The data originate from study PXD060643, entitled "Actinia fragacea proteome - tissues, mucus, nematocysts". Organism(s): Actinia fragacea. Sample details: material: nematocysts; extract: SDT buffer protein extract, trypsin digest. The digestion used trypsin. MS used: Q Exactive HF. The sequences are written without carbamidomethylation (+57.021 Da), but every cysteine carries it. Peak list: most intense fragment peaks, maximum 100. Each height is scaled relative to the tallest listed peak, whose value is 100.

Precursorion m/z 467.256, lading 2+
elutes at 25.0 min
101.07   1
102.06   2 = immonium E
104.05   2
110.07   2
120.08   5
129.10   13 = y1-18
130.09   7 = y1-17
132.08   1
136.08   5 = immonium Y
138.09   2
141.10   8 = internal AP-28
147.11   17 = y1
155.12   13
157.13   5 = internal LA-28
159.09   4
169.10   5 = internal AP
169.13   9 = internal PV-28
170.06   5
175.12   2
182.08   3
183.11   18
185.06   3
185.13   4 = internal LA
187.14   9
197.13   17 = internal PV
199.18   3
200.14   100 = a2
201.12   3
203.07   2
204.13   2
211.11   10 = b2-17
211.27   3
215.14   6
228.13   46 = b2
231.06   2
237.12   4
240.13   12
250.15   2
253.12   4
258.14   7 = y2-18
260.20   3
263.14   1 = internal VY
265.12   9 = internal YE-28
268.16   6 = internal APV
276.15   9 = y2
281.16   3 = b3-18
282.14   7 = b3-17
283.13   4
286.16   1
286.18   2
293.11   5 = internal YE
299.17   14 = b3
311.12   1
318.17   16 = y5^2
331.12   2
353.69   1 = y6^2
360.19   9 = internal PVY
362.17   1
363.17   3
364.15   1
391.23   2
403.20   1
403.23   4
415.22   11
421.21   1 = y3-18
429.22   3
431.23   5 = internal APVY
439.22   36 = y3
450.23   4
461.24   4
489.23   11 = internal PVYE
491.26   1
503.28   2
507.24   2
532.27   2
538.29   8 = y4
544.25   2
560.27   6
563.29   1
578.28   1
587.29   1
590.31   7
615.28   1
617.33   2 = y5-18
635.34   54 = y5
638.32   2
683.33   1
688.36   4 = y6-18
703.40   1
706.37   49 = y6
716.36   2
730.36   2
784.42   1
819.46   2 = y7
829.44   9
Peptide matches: {"NLAPVYEK": "99%"}
PTMs: none
Bonds covered: 7 of 7
Protein match: protein disulfide-isomerase (LOC116305384, A0A6P8IV09)
Residues whose order the peaks leave open: none